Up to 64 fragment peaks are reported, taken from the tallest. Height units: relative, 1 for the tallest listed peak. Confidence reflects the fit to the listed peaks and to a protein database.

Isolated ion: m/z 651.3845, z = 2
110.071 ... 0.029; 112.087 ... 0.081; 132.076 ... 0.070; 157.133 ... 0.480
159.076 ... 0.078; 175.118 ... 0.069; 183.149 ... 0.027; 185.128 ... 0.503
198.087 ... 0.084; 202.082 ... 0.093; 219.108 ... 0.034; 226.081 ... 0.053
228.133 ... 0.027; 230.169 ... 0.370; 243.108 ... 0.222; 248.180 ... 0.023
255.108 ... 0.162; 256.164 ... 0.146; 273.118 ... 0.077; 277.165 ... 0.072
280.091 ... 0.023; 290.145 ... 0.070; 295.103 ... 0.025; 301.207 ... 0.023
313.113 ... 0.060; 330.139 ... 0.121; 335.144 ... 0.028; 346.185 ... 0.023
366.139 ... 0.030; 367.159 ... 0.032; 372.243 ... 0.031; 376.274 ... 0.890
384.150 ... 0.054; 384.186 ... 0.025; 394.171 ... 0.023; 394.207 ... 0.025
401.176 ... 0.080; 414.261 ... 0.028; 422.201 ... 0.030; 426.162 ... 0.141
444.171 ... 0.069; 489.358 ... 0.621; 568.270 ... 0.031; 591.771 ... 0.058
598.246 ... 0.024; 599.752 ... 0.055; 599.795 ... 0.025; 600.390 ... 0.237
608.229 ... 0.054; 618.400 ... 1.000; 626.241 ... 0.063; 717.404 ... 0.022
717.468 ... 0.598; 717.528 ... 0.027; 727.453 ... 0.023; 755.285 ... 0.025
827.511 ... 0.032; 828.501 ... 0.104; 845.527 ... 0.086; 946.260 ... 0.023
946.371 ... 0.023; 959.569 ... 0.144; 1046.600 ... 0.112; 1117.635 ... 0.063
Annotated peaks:
157.133,a2
159.076,internal AS
185.128,b2
202.082,internal SN
228.133,internal QV
230.169,whole tag
243.108,internal NQ
255.108,internal ASN-H2O
256.164,b3
273.118,internal ASN
330.139,internal SNQ
376.274,y1
401.176,internal ASNQ
414.261,y5-H2O^2
489.358,y2
568.270,b6-NH3
600.390,y3-H2O
618.400,y3
717.468,y4
827.511,y5-H2O
828.501,y5-NH3
845.527,y5
959.569,y6
1046.600,y7
1117.635,y8
Sequence: AIASNQVEIK[TMT6plex]
Certainty: 99%
Modified residues: a TMT 6/10/11-plex tag on K10 | Chemical formula: C54[13C]4H101N14[15N]O18 | Theoretical neutral mass: 1300.7554 Da | Mass error: -0.7 ppm | Intensity explained: 79% | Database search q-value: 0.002

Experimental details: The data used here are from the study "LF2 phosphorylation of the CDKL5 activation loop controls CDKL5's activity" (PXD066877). organism=Chlamydomonas reinhardtii. Conditions of this sample: method: TMT 6-plex, Q Exactive Plus. Enzyme used for proteolysis: trypsin. Ion dissociation was performed by HCD.